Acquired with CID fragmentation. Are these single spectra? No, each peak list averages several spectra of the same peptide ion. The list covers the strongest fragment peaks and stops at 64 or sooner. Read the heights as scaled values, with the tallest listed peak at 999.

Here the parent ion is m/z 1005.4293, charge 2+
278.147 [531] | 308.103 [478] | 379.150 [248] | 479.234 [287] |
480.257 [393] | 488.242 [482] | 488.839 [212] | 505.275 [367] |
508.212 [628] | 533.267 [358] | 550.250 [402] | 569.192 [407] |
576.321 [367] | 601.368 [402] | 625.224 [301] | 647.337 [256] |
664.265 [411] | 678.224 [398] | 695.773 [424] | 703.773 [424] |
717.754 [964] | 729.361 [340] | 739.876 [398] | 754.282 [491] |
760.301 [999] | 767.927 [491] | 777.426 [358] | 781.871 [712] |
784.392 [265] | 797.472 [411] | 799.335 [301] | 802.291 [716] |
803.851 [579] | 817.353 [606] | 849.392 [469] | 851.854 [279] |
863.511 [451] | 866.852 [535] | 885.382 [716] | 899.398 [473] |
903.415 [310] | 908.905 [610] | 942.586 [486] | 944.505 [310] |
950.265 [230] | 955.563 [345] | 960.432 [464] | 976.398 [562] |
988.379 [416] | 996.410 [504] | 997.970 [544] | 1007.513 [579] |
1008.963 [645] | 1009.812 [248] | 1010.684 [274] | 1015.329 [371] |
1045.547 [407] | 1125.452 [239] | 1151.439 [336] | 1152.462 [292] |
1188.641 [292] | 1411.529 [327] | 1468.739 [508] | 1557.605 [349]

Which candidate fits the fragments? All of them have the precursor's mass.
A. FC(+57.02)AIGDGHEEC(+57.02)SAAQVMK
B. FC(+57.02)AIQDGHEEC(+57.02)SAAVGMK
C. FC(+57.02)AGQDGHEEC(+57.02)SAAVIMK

A, sequence FC(+57.02)AIGDGHEEC(+57.02)SAAQVMK. b and y ions matched: 12 for A, 9 for B and 5 for C.

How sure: 99%
Assignments:
y2	278.15
b2	308.10
b3	379.15
y4-NH3	488.24
y4	505.28
y5	576.32
y6	647.34
b6	664.27
b13++	717.75
b15++	817.35
y16++	851.85
b16++	866.85
parent-H2O++	996.41
y10	1152.46